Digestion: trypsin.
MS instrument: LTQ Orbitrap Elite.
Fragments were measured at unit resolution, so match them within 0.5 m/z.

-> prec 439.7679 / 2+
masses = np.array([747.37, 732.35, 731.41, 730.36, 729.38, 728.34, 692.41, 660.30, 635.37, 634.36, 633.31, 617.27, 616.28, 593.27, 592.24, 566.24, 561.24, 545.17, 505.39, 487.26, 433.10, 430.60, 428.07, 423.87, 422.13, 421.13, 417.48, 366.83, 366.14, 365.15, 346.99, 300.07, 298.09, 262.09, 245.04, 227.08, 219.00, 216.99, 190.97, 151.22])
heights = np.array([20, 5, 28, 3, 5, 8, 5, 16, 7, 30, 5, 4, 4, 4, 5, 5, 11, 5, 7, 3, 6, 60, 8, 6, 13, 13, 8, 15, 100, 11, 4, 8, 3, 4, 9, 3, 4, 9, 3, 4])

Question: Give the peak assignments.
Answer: y6^2 (366.14), parent-18^2 (430.60), y5 (634.36), y6 (731.41), b2 (245.04), a2 (216.99), b6 (728.34), y4 (505.39), y5 13C (635.37), y6 13C (732.35), y5-18 (616.28), y2-17 (262.09), y1 (151.22), b4 (487.26), b2-18 (227.08)

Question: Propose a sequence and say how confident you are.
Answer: FPEILQK(+4)
Probability: 99%

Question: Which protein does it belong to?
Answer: Arginine--tRNA ligase, cytoplasmic (RARS1, P54136), residues 581 to 587.

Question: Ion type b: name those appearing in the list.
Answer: b2, b4 and b6.

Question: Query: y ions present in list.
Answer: y1, y4, y5 and y6.

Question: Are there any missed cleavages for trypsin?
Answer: Missed sites: 0.